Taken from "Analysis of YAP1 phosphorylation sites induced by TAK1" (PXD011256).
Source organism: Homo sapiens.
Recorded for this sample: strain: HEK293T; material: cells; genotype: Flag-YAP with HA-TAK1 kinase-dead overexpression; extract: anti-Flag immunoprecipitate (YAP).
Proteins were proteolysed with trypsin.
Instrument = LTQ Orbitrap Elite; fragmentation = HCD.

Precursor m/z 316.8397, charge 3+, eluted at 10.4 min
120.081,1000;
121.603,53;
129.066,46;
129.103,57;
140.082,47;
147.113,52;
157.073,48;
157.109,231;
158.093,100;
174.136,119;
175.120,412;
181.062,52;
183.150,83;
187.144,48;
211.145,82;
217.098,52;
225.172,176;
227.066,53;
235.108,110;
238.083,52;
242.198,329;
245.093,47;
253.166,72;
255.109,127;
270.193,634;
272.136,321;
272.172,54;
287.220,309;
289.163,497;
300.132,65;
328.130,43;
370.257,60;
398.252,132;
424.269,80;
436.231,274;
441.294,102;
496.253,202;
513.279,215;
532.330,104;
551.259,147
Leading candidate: RLQDFNR - confident, 99%
Elemental formula: C40H65N15O12
Monoisotopic mass: 947.4937 Da
Error: +3.7 ppm
Cleavages seen: 5 of 6
Species: Homo sapiens
Observed mass: 947.497 Da
Fragment ions: 120.081 is immonium F, 270.193 is b2, 289.163 is y2, 175.120 is y1, 242.198 is a2, 272.136 is y2-NH3, 436.231 is y3, 157.109 is y1-H2O, 513.279 is b4, 496.253 is b4-NH3, 551.259 is y4, 398.252 is b3, 158.093 is y1-NH3, 253.166 is b2-NH3, 370.257 is a3